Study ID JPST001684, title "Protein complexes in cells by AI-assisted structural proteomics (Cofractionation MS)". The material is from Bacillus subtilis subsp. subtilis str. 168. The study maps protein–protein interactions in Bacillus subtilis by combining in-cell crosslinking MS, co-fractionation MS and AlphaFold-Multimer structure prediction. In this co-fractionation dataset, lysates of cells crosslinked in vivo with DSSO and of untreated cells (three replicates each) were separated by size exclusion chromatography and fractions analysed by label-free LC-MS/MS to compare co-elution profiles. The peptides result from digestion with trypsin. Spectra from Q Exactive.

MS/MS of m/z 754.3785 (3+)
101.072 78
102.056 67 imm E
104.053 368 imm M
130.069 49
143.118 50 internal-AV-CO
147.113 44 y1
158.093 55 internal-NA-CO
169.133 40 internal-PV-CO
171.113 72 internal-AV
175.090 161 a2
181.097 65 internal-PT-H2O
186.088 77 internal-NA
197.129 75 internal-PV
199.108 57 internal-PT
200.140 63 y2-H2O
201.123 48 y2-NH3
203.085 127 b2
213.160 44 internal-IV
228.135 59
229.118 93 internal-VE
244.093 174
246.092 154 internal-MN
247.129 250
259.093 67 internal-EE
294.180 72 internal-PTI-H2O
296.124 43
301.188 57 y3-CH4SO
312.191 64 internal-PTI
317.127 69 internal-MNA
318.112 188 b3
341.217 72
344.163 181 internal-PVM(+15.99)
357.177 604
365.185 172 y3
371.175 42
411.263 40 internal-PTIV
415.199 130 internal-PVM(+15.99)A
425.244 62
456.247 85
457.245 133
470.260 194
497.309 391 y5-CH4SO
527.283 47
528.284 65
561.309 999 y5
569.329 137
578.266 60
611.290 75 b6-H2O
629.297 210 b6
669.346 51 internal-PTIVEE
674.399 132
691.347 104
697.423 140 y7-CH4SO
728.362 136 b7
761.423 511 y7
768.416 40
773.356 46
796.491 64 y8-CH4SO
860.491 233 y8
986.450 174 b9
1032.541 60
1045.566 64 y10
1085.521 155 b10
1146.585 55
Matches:
1) MADPTIVEEVMNAVSIPVM(+15.99)AK 99%
Formula: C97H165N23O32S3; Calculated mass: 2260.1153 Da; Mass error: -0.7 ppm; Explained intensity: 69%; Cleavages seen: 12 of 20; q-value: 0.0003; Protein match: Pyridoxal 5'-phosphate synthase subunit PdxS (pdxS, P37527); Neutral mass: 2260.114 Da